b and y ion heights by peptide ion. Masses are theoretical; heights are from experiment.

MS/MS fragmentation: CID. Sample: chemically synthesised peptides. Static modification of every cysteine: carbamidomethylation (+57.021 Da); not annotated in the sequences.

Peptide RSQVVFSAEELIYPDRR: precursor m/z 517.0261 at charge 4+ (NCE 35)
748.381 [1.000] [y12++]
499.256 [0.413] [y12+++]
471.267 [0.279] [b4]
285.672 [0.177] [b5++]
674.846 [0.175] [y11++]
570.336 [0.140] [b5]
631.330 [0.099] [y10++]
372.199 [0.084] [b3]
595.812 [0.077] [y9++]
410.227 [0.074] [y6++]
450.233 [0.060] [y11+++]
359.206 [0.059] [b6++]
402.722 [0.053] [b7++]
797.915 [0.048] [y13++]
531.291 [0.040] [y8++]
819.447 [0.033] [y6]
532.279 [0.032] [y13+++]
502.762 [0.032] [b9++]
717.404 [0.029] [b6]
466.769 [0.026] [y7++]
680.367 [0.022] [b12++]
353.685 [0.021] [y5++]
567.283 [0.019] [b10++]
421.223 [0.019] [y10+++]
272.154 [0.018] [y4++]
623.825 [0.016] [b11++]
175.119 [0.015] [y1]
438.240 [0.015] [b8++]
354.529 [0.015] [y8+++]
236.126 [0.013] [y5+++]
236.137 [0.013] [b4++]
804.436 [0.013] [b7]
706.363 [0.010] [y5]
446.247 [0.010] [y3]
397.544 [0.009] [y9+++]
331.220 [0.009] [y2]
543.300 [0.008] [y4]
244.140 [0.008] [b2]
565.302 [0.007] [y14+++]
166.114 [0.005] [y2++]
186.603 [0.003] [b3++]
875.473 [0.003] [b8]
847.449 [0.003] [y14++]
273.821 [0.003] [y6+++]
1004.516 [0.001] [b9]
945.989 [0.001] [b16++]
932.531 [0.001] [y7]
1359.727 [0.001] [b12]
810.425 [0.001] [b14++]
911.478 [0.001] [y15++]
181.771 [0.001] [y4+++]

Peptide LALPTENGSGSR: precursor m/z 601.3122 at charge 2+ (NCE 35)
452.710 [1.000] [y9++]
904.412 [0.934] [y9]
509.252 [0.653] [y10++]
298.213 [0.133] [b3]
185.128 [0.066] [b2]
577.269 [0.057] [y6]
1017.496 [0.056] [y10]
463.226 [0.038] [y5]
807.359 [0.036] [y8]
706.311 [0.028] [y7]
625.356 [0.024] [b6]
544.770 [0.023] [y11++]
739.398 [0.013] [b7]
319.172 [0.013] [y3]
406.204 [0.011] [y4]
395.265 [0.010] [b4]
1027.505 [0.008] [b11]
496.313 [0.007] [b5]
883.452 [0.006] [b9]
796.420 [0.005] [b8]
1088.533 [0.004] [y11]
404.183 [0.004] [y8++]
262.151 [0.003] [y2]
940.473 [0.003] [b10]
175.119 [0.003] [y1]
289.138 [0.001] [y6++]

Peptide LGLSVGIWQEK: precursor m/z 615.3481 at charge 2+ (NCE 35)
760.399 [1.000] [y6]
590.293 [0.381] [y4]
946.499 [0.322] [y8]
859.467 [0.238] [y7]
703.377 [0.136] [y5]
470.297 [0.133] [b5]
404.214 [0.074] [y3]
640.403 [0.066] [b7]
371.229 [0.049] [b4]
1083.583 [0.042] [b10]
284.197 [0.042] [b3]
1116.605 [0.040] [y10]
826.482 [0.037] [b8]
954.541 [0.033] [b9]
276.155 [0.030] [y2]
527.319 [0.029] [b6]
1059.583 [0.027] [y9]
558.806 [0.021] [y10++]
430.237 [0.017] [y7++]
473.753 [0.013] [y8++]
352.192 [0.003] [y5++]

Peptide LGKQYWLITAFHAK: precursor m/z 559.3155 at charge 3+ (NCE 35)
674.362 [1.000] [y6]
502.277 [0.473] [y4]
787.446 [0.470] [y7]
573.314 [0.334] [y5]
889.493 [0.332] [b7]
445.250 [0.229] [b7++]
776.409 [0.168] [b6]
337.685 [0.125] [y6++]
394.227 [0.124] [y7++]
765.417 [0.113] [b13++]
388.708 [0.112] [b6++]
543.808 [0.096] [y9++]
900.530 [0.087] [y8]
729.898 [0.073] [b12++]
689.369 [0.068] [y11++]
450.769 [0.063] [y8++]
753.417 [0.062] [y12++]
781.928 [0.052] [y13++]
590.330 [0.049] [b5]
427.266 [0.049] [b4]
1002.577 [0.048] [b8]
661.369 [0.047] [b11++]
587.835 [0.041] [b10++]
355.209 [0.039] [y3]
625.340 [0.039] [y10++]
299.208 [0.034] [b3]
218.150 [0.022] [y2]
287.161 [0.017] [y5++]
171.113 [0.013] [b2]
552.316 [0.006] [b9++]
251.642 [0.006] [y4++]
1086.609 [0.003] [y9]
1103.625 [0.003] [b9]
214.137 [0.003] [b4++]
1321.730 [0.001] [b11]
1249.673 [0.001] [y10]
1174.662 [0.001] [b10]
178.108 [0.001] [y3++]

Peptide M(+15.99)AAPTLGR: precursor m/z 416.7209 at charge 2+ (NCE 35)
543.325 [1.000] [y5]
290.117 [0.434] [b3]
219.080 [0.417] [b2]
614.362 [0.202] [y6]
272.166 [0.059] [y5++]
175.119 [0.043] [y1]
345.224 [0.039] [y3]
685.399 [0.027] [y7]
307.685 [0.027] [y6++]
232.140 [0.022] [y2]
446.272 [0.017] [y4]
601.301 [0.014] [b6]
387.170 [0.011] [b4]
343.203 [0.011] [y7++]
488.217 [0.007] [b5]
658.323 [0.005] [b7]